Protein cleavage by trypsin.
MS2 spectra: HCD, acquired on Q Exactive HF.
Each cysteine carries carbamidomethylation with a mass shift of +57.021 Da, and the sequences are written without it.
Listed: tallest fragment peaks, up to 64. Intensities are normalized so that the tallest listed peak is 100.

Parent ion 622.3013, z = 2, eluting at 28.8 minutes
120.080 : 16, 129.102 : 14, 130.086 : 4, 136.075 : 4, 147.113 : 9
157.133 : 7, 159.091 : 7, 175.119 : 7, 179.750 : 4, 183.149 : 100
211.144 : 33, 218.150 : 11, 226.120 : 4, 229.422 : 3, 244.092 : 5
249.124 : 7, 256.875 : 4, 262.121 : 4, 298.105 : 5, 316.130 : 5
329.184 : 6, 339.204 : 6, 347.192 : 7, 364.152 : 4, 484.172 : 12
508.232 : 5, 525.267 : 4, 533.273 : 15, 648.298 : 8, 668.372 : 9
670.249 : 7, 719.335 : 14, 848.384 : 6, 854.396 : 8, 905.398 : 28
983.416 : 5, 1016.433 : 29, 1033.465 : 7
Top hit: (+26.02)-ALQGEADWEAK, probability 85%
Mods: an acetaldehyde adduct on the N-terminus
Calculated monoisotopic mass: 1242.5881 Da
Backbone bonds with an ion: 9 of 10
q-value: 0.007
Order taken from the database: A1-L2
Peak annotations: a2 (183.149) | b2 (211.144) | y9-NH3 (1016.433) | y8 (905.398) | y4 (533.273) | y1-H2O (129.102) | y6 (719.335) | y2 (218.150) | y1 (147.113) | y5 (648.298) | imm. W (159.091) | y9 (1033.465) | y3 (347.192) | y7 (848.384) | b3 (339.204) | y3-H2O (329.184) | internal WE (316.130) | y1-NH3 (130.086) | b5 (525.267)